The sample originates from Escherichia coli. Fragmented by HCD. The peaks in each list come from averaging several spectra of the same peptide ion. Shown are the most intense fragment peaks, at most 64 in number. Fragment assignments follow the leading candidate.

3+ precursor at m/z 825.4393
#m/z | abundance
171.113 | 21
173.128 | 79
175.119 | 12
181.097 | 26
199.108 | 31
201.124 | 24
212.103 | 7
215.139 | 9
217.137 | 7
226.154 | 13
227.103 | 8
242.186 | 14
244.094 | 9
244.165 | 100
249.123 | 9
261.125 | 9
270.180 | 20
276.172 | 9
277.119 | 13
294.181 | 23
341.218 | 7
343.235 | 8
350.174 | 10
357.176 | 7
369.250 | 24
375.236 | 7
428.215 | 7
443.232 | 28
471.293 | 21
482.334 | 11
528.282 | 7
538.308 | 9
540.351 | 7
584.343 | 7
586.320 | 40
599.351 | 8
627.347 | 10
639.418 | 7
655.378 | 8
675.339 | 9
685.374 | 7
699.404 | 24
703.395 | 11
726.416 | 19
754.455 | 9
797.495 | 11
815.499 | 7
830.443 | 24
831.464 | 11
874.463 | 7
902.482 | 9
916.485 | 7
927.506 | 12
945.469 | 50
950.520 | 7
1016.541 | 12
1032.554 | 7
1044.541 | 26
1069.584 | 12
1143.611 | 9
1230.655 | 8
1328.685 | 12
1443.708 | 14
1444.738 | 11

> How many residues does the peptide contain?
The peptide is 23 residues long.

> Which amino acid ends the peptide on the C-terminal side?
The residue is lysine (K).

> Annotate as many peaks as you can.
  244.165 y2 +PK
  343.235 y3 +V
  471.293 y5 +GA
  586.320 y6 +N[Deamidated]
  699.404 y7 +L
  830.443 y8 +M
  945.469 y9 +D
  1044.541 y10 +V
  1143.611 y11 +V
  1328.685 y13 +GQ
  1443.708 y14 +N[Deamidated]
  916.485 y17²⁺ +IFK
  201.124 b2 +SI
  226.154 y2-H2O
  173.128 a2
  270.180 a3
  171.113 internal-AV
  181.097 internal-PT-H2O
  199.108 internal-PT
  215.139 internal-TI
  244.094 internal-N[Deamidated]GA
  276.172 internal-FK
  357.176 internal-LN[Deamidated]GA
  443.232 internal-PTIM
  703.395 internal-PTIMIF

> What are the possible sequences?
{"SIPTIMIFKN[Deamidated]GQVVDMLN[Deamidated]GAVPK": "99%"}

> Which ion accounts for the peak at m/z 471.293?
The ion y5 gives the peak at m/z 471.293; it corresponds to the last 5 residues (GAVPK), charge 1+.

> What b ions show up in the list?
b2.